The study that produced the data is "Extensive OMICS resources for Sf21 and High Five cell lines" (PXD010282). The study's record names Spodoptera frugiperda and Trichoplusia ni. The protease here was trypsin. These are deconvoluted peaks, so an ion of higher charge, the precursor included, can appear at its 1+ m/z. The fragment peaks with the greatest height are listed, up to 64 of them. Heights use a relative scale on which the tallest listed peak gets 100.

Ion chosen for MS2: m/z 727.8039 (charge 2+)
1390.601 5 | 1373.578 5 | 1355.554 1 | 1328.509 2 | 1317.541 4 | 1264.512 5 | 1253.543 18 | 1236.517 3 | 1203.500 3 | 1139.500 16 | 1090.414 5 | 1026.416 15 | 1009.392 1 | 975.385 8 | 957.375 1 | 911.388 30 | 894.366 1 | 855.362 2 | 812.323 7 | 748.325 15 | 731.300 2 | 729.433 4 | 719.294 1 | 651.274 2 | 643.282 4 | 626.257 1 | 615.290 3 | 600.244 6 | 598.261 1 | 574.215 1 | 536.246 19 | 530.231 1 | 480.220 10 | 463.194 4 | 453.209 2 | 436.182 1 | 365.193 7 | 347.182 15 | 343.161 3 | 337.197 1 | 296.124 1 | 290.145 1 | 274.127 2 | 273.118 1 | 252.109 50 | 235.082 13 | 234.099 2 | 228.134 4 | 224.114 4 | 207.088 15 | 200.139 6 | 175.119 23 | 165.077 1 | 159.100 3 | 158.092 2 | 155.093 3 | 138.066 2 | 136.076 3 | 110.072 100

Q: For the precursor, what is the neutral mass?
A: Computed: 1453.593 Da. Method: (m/z − 1.00728) × 2.

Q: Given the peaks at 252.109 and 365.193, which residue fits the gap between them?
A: The gap is 113.084, which matches leucine or isoleucine (L/I), residue mass 113.084.

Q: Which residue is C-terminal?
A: It is arginine (R).

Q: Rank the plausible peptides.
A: HNIDYPDM[+15.9949]YDR - confident, 99%

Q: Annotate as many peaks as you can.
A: y1 (175.119), y2 (290.145), y3 (453.209), y4 (600.244), y6 (812.323), y7 (975.385), y8 (1090.414), y9 (1203.500), y10 (1317.541), b2 (252.109), b3 (365.193), b4 (480.220), b5 (643.282), b7 (855.362), y1-NH3 (158.092), y2-NH3 (273.118), y3-NH3 (436.182), y4-CH4SO (536.246), y5-CH4SO (651.274), y6-CH4SO (748.325), y7-CH4SO (911.388), y7-H2O (957.375), y8-CH4SO (1026.416), y9-CH4SO (1139.500), y10-CH4SO (1253.543), b2-H2O (234.099), b2-NH3 (235.082), b3-H2O (347.182), b4-NH3 (463.194), b5-NH3 (626.257), a2 (224.114), a3 (337.197), a5 (615.290), precursor-NH3²⁺ (719.294), NI-CO internal (200.139), NI internal (228.134), NID internal (343.161), H immonium (110.072), Y immonium (136.076)

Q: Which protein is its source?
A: Nucleolar complex protein 4 homolog (LOC118262295, A0A2H1WWW0, Spodoptera frugiperda), residues 315 to 325; number of other genes with the same peptide: 1.

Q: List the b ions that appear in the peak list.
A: b2, b3, b4, b5 and b7.

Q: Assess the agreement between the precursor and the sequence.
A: We calculate m/z 727.8039, so the error is 0.0 ppm.